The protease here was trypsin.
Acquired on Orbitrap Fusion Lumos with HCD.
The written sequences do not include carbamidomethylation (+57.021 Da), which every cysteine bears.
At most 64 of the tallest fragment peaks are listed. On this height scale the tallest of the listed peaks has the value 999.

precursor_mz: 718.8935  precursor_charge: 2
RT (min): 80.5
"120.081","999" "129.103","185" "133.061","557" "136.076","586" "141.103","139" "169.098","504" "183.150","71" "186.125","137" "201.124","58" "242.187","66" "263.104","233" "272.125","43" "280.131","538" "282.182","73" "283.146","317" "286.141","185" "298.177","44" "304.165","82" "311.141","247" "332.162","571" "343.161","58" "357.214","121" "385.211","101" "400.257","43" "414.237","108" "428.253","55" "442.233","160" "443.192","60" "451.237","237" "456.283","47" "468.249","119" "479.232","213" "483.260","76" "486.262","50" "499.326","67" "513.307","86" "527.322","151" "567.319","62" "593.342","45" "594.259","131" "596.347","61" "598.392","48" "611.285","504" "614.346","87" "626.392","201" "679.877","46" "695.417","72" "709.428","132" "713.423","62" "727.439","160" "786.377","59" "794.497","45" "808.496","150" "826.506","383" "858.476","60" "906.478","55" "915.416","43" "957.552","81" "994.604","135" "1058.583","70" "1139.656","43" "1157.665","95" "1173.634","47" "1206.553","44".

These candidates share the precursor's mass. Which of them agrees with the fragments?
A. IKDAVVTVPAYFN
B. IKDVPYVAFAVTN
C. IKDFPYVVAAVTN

A, sequence IKDAVVTVPAYFN. Compare the matched b and y ions: 13 for A, 4 for B and 3 for C.

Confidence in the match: 99%
Labelled peaks: imm F (120.08); imm Y (136.08); int(PAY) (332.16); y(1) (133.06); y(2) (280.13); y(5) (611.29); int(PA) (169.10); b(8) (826.51); int(YF-CO) (283.15); int(YF) (311.14); y(2)-NH3 (263.10); int(PAYF) (479.23); b(6) (626.39); int(DAV) (286.14); b(7) (727.44); b(5) (527.32); b(8)-H2O (808.50); int(PA-CO) (141.10); b(10) (994.60); b(7)-H2O (709.43); y(5)-NH3 (594.26); b(3) (357.21); int(KDAV) (414.24); int(DAVV) (385.21); b(11) (1157.67); a(5) (499.33); b(2) (242.19); y(3) (443.19); int(VT) (201.12); b(4) (428.25); a(6) (598.39); int(TVP) (298.18); a(4) (400.26); b(11)-H2O (1139.66)